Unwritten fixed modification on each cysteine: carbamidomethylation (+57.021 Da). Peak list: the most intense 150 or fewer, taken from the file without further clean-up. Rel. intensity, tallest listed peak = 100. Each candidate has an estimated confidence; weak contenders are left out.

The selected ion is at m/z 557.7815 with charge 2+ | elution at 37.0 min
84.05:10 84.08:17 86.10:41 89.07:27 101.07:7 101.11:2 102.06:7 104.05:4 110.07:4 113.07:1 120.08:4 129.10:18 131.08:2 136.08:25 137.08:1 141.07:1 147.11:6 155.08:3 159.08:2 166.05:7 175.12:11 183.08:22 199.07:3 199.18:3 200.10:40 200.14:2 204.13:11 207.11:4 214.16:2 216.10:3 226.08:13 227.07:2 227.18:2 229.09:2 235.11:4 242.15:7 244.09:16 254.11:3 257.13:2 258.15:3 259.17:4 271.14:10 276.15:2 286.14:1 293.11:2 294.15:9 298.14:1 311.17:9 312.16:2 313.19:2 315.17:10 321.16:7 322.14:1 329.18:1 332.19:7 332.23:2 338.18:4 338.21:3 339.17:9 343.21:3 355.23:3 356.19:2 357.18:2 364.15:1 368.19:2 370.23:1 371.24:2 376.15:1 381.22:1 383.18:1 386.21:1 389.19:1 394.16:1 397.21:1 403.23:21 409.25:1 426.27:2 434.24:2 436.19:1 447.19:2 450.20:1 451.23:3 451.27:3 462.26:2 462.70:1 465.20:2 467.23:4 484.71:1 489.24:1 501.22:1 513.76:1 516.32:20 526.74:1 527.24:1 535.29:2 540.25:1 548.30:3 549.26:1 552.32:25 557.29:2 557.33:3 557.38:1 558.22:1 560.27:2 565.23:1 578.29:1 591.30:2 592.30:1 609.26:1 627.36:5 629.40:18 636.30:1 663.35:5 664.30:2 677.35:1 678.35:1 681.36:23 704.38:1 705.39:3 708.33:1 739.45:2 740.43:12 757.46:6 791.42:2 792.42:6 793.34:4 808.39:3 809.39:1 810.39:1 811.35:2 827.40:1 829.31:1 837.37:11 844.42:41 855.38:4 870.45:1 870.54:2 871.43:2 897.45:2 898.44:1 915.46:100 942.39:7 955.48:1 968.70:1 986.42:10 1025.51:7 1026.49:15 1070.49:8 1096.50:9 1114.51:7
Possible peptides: {"AQAYETLYR": "99%"}
PTMs: none; Molecular formula: C50H75N13O16; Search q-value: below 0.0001
Peak assignments: y1+ (175.12); y2+ (338.18); y3+ (451.27); y4+ (552.32); y5+ (681.36); y6+ (844.42); y7+ (915.46); b2+ (200.10); b3+ (271.14); b6+ (664.30); y2-NH3+ (321.16); y3-NH3+ (434.24); y4-NH3+ (535.29); y5-H2O+ (663.35); y7-H2O+ (897.45); y7-NH3+ (898.44); y8-H2O+ (1025.51); y8-NH3+ (1026.49); b2-NH3+ (183.08); b3-NH3+ (254.11); a6+ (636.30); internal AY-CO (207.11); internal AY (235.11); internal YE (293.11); internal AYE (364.15); internal YET-H2O (376.15); internal YET (394.16); internal AYET (465.20); imm(E-H2O) (84.05); imm(L/I) (86.10); imm(Q) (101.07); imm(E) (102.06); imm(Y) (136.08); imm(Y) isotope (137.08)
Likely co-fragmented peptide: GTYSLESVEK (2+, m/z 556.78): y1+ (147.11); b2+ (159.08); y2+ (276.15); b3+ (322.14); y4+ (462.26); y5+ (591.30); y6+ (704.38); y7+ (791.42)

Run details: The protein sample was treated with trypsin for digestion. Run on Q Exactive.